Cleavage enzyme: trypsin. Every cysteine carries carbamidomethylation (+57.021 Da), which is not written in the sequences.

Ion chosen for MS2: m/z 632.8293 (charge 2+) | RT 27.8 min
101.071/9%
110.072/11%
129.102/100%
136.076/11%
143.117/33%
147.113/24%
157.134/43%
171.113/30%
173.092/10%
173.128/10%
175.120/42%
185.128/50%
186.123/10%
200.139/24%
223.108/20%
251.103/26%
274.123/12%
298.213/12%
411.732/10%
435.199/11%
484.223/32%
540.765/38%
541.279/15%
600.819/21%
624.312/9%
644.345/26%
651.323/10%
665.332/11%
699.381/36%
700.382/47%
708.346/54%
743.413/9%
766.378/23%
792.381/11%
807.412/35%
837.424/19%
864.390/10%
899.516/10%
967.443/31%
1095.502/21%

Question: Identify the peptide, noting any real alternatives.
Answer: AIICVGGGSM(+15.99)KR
Confidence in the match: 99%

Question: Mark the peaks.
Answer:
| m/z | ion |
|---|---|
| 157.134 | a2 |
| 175.120 | y1 |
| 185.128 | b2 |
| 298.213 | b3 |
| 484.223 | y9++ |
| 540.765 | y10++ |
| 624.312 | precursor-NH3++ |
| 644.345 | y7-CH4SO |
| 651.323 | y6 |
| 708.346 | y7 |
| 743.413 | y8-CH4SO |
| 807.412 | y8 |
| 967.443 | y9 |

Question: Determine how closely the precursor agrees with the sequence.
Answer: Since the calculated m/z is 632.8287, the error works out to +1.0 ppm.

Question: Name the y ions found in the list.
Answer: y1, y6, y7, y8, y9 and y10.